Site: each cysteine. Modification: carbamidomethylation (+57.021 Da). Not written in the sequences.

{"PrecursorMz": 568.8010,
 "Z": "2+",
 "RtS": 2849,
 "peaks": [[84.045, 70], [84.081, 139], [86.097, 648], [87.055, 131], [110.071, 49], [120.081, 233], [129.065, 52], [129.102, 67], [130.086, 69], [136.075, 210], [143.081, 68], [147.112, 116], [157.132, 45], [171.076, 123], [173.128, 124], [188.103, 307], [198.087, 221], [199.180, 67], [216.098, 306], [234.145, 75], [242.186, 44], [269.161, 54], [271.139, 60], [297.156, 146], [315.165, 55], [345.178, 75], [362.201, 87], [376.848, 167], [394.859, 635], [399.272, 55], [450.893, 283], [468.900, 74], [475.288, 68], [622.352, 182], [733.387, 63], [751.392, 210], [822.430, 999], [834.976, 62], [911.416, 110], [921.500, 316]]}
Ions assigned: y1 at 147.112; y2 at 234.145; y3 at 362.201; y4 at 475.288; y5 at 622.352; y6 at 751.392; y7 at 822.430; y8 at 921.500; b2 at 216.098; b3 at 315.165; y1-H2O at 129.102; y1-NH3 at 130.086; y3-NH3 at 345.178; y6-H2O at 733.387; b2-H2O at 198.087; b3-H2O at 297.156; a1 at 87.055; a2 at 188.103; Imm-E-H2O at 84.045; Imm-K-NH3 at 84.081; Imm-L/I at 86.097; Imm-F at 120.081
Best candidate: NTVAEFLQSK
How sure: 99%
Mods: none | Elemental formula: C50H81N13O17 | Precursor error: +0.1 ppm | Intensity explained: 67% | Observed mass: 1135.587 Da | Order not shown by the fragments: N1-T2

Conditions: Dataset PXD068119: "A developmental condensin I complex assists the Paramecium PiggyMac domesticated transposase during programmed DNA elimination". The sample was prepared from Paramecium tetraurelia. Digestion of the proteins employed trypsin. Acquired on timsTOF Pro 2.